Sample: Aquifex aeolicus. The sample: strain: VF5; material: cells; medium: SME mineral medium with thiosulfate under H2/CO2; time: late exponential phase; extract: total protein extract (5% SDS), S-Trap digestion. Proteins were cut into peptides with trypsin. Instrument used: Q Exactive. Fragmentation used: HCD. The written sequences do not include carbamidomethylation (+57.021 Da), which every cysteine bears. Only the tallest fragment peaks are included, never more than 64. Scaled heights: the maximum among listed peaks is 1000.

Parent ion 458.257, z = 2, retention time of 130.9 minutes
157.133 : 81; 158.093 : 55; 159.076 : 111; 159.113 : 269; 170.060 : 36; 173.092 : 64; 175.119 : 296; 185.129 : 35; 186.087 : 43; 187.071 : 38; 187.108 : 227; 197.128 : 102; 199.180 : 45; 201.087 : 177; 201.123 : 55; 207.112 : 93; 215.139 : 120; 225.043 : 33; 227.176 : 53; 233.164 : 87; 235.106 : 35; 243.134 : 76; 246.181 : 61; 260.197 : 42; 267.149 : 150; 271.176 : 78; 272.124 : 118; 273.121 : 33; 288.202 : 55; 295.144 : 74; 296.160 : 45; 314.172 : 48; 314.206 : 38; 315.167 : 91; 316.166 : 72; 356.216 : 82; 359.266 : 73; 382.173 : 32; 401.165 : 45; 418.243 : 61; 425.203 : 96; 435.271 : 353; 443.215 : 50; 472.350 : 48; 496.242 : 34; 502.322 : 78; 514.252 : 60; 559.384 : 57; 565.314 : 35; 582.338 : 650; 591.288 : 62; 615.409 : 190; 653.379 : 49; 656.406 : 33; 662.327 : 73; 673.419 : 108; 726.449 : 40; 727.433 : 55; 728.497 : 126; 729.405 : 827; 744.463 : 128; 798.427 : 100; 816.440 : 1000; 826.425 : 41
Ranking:
* VSFFFLR	confident
Elemental formula: C47H66N10O9; Calculated mass: 914.5014 Da; Intensity explained: 59%; From protein: Uncharacterized protein aq_1917 (aq_1917, O67748); Protein positions: 183-189; Species: Aquifex aeolicus
Marked peaks: 816.44 (y6), 729.41 (y5), 582.34 (y4), 435.27 (y3), 175.12 (y1), 159.11 (a2), 187.11 (b2), 267.15 (int(FF-CO)), 798.43 (y6-H2O), 207.11 (int(SF-CO)), 271.18 (y2-NH3), 295.14 (int(FF)), 316.17 (b3-H2O), 418.24 (y3-NH3), 288.20 (y2), 158.09 (y1-NH3), 565.31 (y4-NH3), 235.11 (int(SF)), 382.17 (int(SFF))
Probable co-eluting peptide: EIAEAIANSLLVK [z=3] - 243.13 (b2), 246.18 (y2), 314.17 (b3), 359.27 (y3), 443.22 (b4), 472.35 (y4), 514.25 (b5), 559.38 (y5), 673.42 (y6), 744.46 (y7)